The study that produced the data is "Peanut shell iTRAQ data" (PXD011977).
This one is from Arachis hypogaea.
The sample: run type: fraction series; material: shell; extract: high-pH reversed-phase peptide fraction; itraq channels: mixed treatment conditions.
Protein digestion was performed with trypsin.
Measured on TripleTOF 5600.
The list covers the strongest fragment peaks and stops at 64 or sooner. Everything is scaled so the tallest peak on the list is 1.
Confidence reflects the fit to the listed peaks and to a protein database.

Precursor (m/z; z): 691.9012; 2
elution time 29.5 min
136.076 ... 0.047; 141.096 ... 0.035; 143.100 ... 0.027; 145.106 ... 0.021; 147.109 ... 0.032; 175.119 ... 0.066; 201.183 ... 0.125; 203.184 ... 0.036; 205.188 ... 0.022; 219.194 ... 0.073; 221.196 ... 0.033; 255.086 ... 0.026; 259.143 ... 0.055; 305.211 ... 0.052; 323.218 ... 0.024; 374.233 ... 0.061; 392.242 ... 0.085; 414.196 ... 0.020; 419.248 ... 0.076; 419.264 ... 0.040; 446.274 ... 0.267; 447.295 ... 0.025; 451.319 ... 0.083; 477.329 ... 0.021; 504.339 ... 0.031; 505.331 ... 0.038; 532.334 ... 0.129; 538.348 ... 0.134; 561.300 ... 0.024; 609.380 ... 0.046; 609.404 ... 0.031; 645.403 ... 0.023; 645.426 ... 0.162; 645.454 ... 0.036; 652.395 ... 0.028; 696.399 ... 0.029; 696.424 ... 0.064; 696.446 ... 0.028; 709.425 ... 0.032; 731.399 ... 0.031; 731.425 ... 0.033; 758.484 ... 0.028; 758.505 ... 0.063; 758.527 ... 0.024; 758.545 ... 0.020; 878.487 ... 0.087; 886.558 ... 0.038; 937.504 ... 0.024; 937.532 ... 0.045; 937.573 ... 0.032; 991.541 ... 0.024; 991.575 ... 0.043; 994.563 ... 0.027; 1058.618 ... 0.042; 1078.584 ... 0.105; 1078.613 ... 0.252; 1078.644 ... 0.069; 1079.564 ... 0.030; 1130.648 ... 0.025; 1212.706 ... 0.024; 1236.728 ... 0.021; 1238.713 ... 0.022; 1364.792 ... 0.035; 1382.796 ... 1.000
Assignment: (itraq8)-SIFGIDGITR (confidence 0.99)
Formula: C55[13C]7H103N16[15N]O18
Theoretical neutral mass: 1381.7872 Da
Explained intensity: 43%
Bonds covered: 8 of 9
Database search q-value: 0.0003
Measured neutral mass: 1381.788 Da
Order not shown by the fragments: I8-T9
Labelled peaks:
- 175.119: y1
- 446.274: y4
- 561.300: y5
- 731.399: y7
- 878.487: y8
- 991.541: y9
- 392.242: b1
- 505.331: b2
- 652.395: b3
- 709.425: b4
- 937.532: b6
- 994.563: b7
- 259.143: y2-NH3
- 477.329: a2
- 1382.796: parent
- 305.211: tag ion